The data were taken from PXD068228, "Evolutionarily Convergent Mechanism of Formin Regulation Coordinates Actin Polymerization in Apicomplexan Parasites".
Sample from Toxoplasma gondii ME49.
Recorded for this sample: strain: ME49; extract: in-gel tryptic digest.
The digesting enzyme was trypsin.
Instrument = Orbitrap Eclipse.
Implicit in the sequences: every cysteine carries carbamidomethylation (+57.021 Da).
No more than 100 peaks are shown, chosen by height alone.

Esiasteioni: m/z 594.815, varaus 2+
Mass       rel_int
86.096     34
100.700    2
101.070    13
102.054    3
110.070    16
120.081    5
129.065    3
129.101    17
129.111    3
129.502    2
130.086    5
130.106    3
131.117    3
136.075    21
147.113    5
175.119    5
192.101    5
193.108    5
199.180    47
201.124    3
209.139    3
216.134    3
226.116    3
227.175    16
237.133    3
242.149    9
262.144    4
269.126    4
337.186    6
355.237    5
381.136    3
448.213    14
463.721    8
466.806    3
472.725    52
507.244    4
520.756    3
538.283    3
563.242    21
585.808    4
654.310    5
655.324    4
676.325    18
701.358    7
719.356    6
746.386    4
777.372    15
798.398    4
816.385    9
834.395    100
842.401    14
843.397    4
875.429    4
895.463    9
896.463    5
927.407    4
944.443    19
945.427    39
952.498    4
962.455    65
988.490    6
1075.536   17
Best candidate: ILQGTIDRGTD
ID confidence: confident, 99%
PTMs: none
Theoretical neutral mass: 1187.6146 Da
Bonds covered: 7 of 10
Source protein: GYF domain-containing protein (TGME49_298610, A0A125YK80)
Location: 2321-2331
Neutral mass: 1187.615 Da
Peaks accounted for: y4 at 448.213 | y5 at 563.242 | y6 at 676.325 | y7 at 777.372 | y8 at 834.395 | y9 at 962.455 | y10 at 1075.536 | b2 at 227.175 | b3 at 355.237 | y8-H2O at 816.385 | y9-H2O at 944.443 | y9-NH3 at 945.427 | y9-H2O++ at 472.725 | a2 at 199.180 | prec-H2O++ at 585.808 | internal LQ at 242.149 | immonium L/I at 86.096 | immonium Q at 101.070